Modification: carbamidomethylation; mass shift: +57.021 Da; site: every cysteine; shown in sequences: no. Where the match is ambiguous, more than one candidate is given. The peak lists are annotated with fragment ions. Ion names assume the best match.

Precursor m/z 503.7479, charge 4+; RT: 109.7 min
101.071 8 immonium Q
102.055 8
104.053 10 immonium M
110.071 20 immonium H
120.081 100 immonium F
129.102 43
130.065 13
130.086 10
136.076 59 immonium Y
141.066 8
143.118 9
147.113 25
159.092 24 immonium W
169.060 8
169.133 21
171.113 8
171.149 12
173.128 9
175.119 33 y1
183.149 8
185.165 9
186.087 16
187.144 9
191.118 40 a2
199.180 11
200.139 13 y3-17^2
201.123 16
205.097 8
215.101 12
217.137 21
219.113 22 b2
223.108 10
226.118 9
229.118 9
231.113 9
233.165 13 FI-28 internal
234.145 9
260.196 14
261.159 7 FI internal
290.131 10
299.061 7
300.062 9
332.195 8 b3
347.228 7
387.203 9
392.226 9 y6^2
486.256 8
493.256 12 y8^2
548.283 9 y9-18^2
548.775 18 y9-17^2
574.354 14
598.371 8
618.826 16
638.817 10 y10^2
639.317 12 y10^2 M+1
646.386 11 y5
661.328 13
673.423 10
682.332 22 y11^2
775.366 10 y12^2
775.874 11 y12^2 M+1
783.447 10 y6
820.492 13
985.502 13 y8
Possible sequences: {"AFIMWSYQSDHTQ[Deamidated]LKR": "fairly confident"}
PTMs: deamidation on Q13
Monoisotopic mass: 2010.9622 Da
Mass error: +0.2 ppm
Explained intensity: 52%
Bonds covered: 9 of 15
Observed mass: 2010.962 Da

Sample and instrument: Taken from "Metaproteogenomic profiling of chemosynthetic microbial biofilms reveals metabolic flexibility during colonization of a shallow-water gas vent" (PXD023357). Conditions of this sample: organism: microbial mat metagenome (Epsilon- and Gammaproteobacteria); material: filamentous microbial biofilm; setting: shallow-water marine gas vent, about 3 m depth; extract: total protein, Laemmli buffer and urea, in-gel trypsin digest; method: label-free nanoLC-MS/MS, C18, Q Exactive HF, data-dependent acquisition. The protease used was trypsin.